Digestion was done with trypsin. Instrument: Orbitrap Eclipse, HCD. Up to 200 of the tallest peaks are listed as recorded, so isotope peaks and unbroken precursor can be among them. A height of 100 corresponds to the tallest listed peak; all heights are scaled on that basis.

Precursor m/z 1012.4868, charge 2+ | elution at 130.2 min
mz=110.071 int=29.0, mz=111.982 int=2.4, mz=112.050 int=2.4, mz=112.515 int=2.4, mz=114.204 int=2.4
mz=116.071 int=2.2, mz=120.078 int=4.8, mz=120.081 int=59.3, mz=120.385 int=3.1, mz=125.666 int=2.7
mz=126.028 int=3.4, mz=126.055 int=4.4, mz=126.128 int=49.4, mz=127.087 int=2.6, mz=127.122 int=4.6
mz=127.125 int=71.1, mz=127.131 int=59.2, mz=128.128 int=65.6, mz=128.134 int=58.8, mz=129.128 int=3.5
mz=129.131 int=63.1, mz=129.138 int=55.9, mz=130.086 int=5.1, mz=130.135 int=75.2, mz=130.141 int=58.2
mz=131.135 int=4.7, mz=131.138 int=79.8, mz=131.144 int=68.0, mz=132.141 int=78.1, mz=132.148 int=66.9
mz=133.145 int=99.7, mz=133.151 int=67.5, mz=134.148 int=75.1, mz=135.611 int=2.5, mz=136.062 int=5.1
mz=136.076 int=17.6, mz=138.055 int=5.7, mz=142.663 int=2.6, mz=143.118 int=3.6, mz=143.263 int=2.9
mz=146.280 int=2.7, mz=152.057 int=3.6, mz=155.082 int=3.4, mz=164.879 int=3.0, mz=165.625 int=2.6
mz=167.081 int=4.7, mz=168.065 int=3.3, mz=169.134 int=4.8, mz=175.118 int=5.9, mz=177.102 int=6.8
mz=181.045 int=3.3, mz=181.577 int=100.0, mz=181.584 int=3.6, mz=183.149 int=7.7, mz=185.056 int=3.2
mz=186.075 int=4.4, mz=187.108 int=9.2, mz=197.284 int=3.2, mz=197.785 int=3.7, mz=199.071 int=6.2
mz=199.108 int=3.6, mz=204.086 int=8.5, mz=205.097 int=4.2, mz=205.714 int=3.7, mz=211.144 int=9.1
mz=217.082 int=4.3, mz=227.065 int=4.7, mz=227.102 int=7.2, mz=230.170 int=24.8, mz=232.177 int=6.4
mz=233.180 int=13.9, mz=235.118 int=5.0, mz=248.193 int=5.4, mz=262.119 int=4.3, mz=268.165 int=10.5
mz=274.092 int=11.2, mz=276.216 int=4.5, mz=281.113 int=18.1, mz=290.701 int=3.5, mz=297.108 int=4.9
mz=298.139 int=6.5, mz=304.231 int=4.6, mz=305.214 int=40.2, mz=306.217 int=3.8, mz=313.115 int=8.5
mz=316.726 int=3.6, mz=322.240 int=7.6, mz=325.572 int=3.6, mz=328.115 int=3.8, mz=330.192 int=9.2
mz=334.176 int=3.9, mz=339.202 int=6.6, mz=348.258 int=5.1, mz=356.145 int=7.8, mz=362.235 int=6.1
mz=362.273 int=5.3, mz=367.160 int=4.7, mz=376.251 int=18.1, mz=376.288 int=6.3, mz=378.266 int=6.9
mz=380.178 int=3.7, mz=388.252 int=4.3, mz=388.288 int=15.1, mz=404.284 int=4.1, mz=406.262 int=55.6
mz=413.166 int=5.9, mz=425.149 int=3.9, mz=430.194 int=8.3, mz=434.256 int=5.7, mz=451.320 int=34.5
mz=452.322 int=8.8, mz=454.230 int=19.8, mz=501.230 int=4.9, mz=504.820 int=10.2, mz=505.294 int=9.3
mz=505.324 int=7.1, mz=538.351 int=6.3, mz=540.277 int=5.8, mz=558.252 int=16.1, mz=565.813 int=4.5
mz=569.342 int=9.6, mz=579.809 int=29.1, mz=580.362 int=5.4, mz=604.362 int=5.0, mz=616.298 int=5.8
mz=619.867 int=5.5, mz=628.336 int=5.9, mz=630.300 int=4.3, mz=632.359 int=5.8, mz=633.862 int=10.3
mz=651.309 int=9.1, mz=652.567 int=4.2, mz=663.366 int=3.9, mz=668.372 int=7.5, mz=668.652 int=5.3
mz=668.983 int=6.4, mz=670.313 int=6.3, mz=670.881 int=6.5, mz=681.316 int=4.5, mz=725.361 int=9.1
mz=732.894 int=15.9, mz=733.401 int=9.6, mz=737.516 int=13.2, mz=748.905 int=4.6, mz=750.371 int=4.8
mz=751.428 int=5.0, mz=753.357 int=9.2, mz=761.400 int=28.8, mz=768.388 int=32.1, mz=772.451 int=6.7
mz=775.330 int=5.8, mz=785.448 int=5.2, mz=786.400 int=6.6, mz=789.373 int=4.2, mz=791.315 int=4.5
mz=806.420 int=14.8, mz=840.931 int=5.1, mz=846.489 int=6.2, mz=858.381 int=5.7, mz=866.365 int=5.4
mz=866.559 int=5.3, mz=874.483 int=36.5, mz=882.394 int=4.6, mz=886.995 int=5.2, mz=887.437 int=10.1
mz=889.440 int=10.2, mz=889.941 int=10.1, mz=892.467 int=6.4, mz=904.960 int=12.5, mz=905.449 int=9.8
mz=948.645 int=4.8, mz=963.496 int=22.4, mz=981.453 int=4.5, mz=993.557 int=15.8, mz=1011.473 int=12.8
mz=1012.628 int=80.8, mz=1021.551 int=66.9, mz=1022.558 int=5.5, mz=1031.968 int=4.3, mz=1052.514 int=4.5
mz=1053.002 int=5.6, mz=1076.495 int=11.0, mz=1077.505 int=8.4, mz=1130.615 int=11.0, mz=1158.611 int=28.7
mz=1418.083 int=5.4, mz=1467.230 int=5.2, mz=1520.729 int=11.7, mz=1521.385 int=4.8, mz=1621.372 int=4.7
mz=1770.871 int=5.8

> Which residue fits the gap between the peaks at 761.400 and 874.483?
The gap comes to 113.083. The residue that fits is leucine or isoleucine (L/I), residue mass 113.084.

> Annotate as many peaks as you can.
ion	m/z
y8	866.365
b1 +[TMTpro]-T	406.262
b3 +PE	632.359
b4 +E	761.400
b5 +L	874.483
b6 +F	1021.551
b7 +H	1158.611
b7 2+	579.809
b8 2+ +P	628.336
b11 2+ +LGA	748.905
b12 2+ +D	806.420
y4-H3PO4	430.194
y5-H3PO4	501.230
y6-H3PO4	558.252
y8-H3PO4	768.388
y9-H3PO4	905.449
y10-H3PO4	1052.514
y14-H3PO4	1520.729
b13-H3PO4 2+	840.931
b14-H3PO4 2+	904.960
a1	378.266
a3	604.362
a4	733.401
a5	846.489
a6	993.557
a7	1130.615
precursor-H3PO4 2+	963.496
int(PLG)	268.165
int(PLGA)	339.202
int(PEE)	356.145
int(PLGAD)	454.230
int(PEELF)	616.298
int(PEELFH)	753.357
imm(H)	110.071
imm(F)	120.081
tag ion	305.214
reporter ion	126.128
reporter ion	127.122
reporter ion	127.125
reporter ion	127.131
reporter ion	128.128
reporter ion	128.134
reporter ion	129.128
reporter ion	129.131
reporter ion	129.138
reporter ion	130.135
reporter ion	130.141
reporter ion	131.135
reporter ion	131.138
reporter ion	131.144
reporter ion	132.141
reporter ion	132.148
reporter ion	133.145
reporter ion	133.151
reporter ion	134.148
tag ion isotope	306.217
b6 isotope	1022.558

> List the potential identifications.
[TMTpro]-TPEELFHPLGADS[Phospho]QV, probability 99%

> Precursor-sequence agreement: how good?
Calculated m/z 1012.4885 implies an error of -1.7 ppm.

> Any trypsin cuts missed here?
It has none.